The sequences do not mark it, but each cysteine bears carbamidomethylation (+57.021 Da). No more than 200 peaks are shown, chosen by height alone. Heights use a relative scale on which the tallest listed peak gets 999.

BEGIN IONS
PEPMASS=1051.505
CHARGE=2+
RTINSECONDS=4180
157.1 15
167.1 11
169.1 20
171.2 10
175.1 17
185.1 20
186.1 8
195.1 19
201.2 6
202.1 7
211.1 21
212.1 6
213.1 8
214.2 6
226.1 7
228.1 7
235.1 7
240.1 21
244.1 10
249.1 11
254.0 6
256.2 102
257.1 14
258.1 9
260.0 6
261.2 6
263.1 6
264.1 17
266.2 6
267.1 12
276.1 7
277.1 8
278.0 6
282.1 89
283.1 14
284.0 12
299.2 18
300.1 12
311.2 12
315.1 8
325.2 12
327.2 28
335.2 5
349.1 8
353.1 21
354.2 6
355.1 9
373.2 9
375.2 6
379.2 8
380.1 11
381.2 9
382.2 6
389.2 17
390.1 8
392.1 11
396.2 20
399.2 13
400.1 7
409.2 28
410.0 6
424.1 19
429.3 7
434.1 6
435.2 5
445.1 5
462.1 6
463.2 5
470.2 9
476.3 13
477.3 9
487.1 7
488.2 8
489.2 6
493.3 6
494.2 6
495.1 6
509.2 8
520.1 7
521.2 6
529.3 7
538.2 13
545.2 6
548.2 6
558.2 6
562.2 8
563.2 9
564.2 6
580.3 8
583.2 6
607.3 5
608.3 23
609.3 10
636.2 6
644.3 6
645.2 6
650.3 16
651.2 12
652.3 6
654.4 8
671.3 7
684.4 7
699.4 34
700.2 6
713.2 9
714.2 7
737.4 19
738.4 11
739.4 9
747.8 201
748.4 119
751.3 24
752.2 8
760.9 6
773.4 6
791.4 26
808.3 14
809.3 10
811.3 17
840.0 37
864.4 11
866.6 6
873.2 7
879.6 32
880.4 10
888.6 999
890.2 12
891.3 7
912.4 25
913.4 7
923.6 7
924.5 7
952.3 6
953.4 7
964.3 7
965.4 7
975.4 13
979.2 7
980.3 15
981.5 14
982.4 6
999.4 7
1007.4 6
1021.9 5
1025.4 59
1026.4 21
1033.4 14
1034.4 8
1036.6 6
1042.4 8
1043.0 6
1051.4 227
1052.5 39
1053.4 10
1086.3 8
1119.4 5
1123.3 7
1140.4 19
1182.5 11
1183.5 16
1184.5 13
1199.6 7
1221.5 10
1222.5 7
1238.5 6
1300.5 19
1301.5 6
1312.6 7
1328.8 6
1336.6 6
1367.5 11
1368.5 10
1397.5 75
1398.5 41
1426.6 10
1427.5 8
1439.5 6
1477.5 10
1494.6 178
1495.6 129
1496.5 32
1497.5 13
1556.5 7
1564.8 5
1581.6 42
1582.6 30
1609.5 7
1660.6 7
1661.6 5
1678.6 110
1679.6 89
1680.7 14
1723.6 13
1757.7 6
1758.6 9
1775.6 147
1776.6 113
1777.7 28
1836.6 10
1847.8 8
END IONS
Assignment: AAIAPPSPPCDITCLESFR (almost certain)
Modifications: only the fixed ones
Calculated monoisotopic mass: 2100.9972 Da
Share of listed intensity explained: 56%
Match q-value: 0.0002
Explained peaks: 409.2 y3, 912.4 y7, 1025.4 y8, 1397.5 y11, 699.4 y11(2+), 1494.6 y12, 747.8 y12(2+), 1581.6 y13, 791.4 y13(2+), 1678.6 y14, 840.0 y14(2+), 1775.6 y15, 888.6 y15(2+), 256.2 b3, 327.2 b4, 608.3 b7, 879.6 y15-H2O(2+), 396.2 a5, 410.0 y3+i, 609.3 b7+i, 913.4 y7+i, 1026.4 y8+i, 1398.5 y11+i, 1495.6 y12+i, 1582.6 y13+i, 1679.6 y14+i, 1776.6 y15+i

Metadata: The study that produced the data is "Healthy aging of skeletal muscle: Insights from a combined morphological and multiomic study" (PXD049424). The sample was prepared from Homo sapiens. The sample was digested using trypsin. Recorded with HCD fragmentation (instrument: Orbitrap Fusion Lumos). Fragment m/z values are accurate only to about 0.5.